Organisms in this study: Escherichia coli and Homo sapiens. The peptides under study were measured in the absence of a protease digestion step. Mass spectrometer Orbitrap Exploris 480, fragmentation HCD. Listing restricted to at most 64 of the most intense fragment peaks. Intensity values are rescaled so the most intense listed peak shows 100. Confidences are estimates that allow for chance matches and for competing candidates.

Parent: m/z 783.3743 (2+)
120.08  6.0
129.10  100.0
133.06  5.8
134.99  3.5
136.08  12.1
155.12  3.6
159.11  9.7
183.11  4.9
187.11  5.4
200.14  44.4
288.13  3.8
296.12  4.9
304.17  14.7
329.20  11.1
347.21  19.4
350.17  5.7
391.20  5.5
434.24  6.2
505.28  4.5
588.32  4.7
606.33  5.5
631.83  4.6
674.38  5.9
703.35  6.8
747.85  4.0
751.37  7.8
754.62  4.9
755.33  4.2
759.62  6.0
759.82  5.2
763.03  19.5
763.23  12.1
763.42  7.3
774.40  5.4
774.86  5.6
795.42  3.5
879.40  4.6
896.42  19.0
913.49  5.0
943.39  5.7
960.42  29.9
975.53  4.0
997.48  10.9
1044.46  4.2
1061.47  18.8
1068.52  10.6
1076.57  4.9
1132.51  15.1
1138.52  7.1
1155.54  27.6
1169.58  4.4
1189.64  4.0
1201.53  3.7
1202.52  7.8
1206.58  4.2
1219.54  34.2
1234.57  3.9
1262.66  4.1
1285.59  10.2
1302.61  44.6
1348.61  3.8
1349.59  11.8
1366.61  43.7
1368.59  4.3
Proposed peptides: {"AKFSATPRYM[+15.9949]TYN": 0.99}
Precursor error: -0.2 ppm
Intensity explained: 60%
Bond coverage: 9 of 12
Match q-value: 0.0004
Protein: 26S proteasome regulatory subunit 7 (PSMC2, P35998)
Taxon: Homo sapiens
Precursor neutral mass: 1564.734 Da
Fragment annotation: 120.08 -> F immonium, 133.06 -> y1, 136.08 -> Y immonium, 183.11 -> b2-NH3, 200.14 -> b2, 296.12 -> y2, 329.20 -> b3-H2O, 347.21 -> b3, 434.24 -> b4, 505.28 -> b5, 588.32 -> b6-H2O, 606.33 -> b6, 747.85 -> y12^2, 751.37 -> precursor-CH4SO^2, 774.86 -> precursor-NH3^2, 896.42 -> y7-CH4SO, 943.39 -> y7-NH3, 960.42 -> y7, 997.48 -> y8-CH4SO, 1044.46 -> y8-NH3, 1061.47 -> y8, 1068.52 -> y9-CH4SO, 1132.51 -> y9, 1155.54 -> y10-CH4SO, 1169.58 -> b10, 1201.53 -> y10-H2O, 1202.52 -> y10-NH3, 1219.54 -> y10, 1302.61 -> y11-CH4SO, 1348.61 -> y11-H2O, 1349.59 -> y11-NH3, 1366.61 -> y11